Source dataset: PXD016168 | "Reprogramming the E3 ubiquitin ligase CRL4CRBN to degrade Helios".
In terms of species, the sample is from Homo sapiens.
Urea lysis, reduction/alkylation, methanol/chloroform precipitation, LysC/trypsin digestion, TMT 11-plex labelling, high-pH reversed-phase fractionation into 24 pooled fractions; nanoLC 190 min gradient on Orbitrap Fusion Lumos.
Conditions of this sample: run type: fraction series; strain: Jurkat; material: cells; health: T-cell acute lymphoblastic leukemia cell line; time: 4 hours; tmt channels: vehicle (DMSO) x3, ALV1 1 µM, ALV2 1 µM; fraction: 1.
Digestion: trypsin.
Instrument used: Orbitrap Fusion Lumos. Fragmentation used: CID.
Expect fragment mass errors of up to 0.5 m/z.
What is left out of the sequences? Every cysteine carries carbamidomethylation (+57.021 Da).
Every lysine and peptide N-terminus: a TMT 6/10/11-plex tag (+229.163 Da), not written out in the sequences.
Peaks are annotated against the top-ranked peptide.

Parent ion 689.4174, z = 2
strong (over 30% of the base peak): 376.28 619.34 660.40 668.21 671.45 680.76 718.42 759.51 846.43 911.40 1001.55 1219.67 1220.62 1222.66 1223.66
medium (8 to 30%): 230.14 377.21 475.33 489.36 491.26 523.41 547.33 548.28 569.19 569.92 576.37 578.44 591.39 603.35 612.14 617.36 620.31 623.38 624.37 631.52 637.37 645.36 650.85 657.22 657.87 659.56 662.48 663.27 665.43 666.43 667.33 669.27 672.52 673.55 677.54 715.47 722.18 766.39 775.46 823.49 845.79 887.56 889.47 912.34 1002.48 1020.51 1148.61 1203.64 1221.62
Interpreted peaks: 376.28 is y1, 377.21 is b1, 489.36 is y2, 491.26 is b2, 591.39 is a3, 603.35 is y3, 619.34 is b3, 620.31 is b3 iso1, 660.40 is y4, 680.76 is precursor-H2O²⁺, 718.42 is b4, 759.51 is y5, 775.46 is b5, 887.56 is y6, 889.47 is b6, 1001.55 is y7
Rank 1: FNQVGNLK, probability 99%
Formula: C57[13C]8H106N14[15N]2O16; Error: +1.5 ppm; Explained intensity: 36%; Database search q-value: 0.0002; Protein: Zinc finger and BTB domain-containing protein 17 (ZBTB17, Q13105); Protein positions: 455-462; Taxon: Homo sapiens; Measured neutral mass: 1376.820 Da; Order not shown by the fragments: none